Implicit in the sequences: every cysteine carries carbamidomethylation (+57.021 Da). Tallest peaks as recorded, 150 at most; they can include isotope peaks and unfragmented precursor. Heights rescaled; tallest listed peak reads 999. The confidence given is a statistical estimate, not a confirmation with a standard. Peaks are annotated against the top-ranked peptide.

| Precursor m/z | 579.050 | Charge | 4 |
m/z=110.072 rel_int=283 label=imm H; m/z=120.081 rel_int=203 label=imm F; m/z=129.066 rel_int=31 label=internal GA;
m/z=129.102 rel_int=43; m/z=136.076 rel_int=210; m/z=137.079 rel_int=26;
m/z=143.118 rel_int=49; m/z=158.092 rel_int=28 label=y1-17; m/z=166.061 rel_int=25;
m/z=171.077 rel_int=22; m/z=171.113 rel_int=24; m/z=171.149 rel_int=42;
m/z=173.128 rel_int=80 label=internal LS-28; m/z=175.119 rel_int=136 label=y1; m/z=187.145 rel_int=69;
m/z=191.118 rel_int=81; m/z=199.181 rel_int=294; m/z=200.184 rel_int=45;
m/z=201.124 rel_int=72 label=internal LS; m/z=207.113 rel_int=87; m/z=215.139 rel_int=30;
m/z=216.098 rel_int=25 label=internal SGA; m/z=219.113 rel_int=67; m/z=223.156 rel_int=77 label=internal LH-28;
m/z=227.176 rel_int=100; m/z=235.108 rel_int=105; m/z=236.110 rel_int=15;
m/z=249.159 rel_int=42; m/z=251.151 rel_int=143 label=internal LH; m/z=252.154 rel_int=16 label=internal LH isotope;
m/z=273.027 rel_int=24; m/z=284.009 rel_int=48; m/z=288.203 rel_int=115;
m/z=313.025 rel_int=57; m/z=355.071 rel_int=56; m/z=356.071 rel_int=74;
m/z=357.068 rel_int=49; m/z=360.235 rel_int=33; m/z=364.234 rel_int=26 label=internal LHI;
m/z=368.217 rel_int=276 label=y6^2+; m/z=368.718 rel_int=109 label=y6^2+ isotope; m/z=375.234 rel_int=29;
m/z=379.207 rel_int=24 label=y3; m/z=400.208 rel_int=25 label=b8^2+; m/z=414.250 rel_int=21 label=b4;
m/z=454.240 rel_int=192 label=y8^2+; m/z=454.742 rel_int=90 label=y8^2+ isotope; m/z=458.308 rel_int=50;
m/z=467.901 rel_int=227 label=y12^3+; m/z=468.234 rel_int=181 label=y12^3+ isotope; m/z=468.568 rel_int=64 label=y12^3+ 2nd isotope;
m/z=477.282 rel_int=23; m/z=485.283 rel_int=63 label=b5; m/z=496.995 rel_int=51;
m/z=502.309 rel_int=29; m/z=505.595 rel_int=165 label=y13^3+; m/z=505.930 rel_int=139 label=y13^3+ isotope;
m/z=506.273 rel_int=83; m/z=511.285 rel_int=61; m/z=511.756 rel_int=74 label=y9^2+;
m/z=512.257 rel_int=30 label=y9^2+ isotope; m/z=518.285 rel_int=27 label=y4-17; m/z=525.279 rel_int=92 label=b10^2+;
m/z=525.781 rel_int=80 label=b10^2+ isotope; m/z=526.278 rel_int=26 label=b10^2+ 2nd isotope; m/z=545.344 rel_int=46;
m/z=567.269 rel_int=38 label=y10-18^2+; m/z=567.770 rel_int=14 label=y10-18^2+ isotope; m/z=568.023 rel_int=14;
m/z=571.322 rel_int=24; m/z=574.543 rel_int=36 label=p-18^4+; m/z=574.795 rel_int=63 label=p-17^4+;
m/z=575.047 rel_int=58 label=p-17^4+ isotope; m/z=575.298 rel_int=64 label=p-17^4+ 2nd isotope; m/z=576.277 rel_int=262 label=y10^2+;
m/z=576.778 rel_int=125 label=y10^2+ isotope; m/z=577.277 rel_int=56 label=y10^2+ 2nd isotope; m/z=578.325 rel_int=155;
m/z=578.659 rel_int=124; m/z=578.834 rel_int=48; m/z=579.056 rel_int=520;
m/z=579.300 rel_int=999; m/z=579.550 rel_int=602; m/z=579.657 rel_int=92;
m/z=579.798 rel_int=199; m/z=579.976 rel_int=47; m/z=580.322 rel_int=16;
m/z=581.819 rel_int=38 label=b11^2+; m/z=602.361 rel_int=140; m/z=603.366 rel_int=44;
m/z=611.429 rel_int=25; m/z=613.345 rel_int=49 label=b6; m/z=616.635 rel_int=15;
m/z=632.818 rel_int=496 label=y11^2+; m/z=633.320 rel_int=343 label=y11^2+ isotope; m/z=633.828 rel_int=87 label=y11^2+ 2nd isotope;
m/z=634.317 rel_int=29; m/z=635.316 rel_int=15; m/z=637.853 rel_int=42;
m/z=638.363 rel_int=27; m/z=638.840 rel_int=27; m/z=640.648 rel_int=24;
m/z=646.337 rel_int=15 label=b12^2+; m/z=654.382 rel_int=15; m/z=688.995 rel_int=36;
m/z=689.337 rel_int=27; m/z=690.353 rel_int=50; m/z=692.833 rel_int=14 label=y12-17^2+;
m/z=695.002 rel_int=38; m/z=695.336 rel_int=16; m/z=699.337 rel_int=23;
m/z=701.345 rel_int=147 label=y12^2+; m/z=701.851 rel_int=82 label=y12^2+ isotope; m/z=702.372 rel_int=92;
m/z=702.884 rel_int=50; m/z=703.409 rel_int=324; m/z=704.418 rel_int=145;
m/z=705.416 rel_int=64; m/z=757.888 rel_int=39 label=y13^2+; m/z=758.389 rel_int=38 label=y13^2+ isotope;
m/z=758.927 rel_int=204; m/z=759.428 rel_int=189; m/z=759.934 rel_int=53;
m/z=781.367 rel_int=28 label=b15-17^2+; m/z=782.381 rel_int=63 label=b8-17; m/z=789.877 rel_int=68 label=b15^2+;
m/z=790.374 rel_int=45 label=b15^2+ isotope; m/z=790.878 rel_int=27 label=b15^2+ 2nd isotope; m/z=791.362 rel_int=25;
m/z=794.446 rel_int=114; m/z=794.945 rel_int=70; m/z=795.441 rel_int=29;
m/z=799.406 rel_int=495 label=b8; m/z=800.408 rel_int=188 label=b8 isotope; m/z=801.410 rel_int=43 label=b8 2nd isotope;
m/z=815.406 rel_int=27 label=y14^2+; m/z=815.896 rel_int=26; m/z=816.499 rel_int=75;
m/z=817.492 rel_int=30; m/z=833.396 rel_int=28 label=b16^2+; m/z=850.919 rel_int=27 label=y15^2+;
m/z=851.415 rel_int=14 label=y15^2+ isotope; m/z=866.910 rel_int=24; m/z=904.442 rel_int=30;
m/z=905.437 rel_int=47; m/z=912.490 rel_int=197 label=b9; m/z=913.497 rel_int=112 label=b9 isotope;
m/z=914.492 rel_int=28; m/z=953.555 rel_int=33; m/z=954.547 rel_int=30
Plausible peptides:
1. RLSGAQADLHIEDGDSIRFGR | very strong, 99%
Calculated monoisotopic mass: 2312.1622 Da
Bonds covered: 14 of 20

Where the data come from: Origin (species): Homo sapiens. For these spectra the fragmentation method was HCD.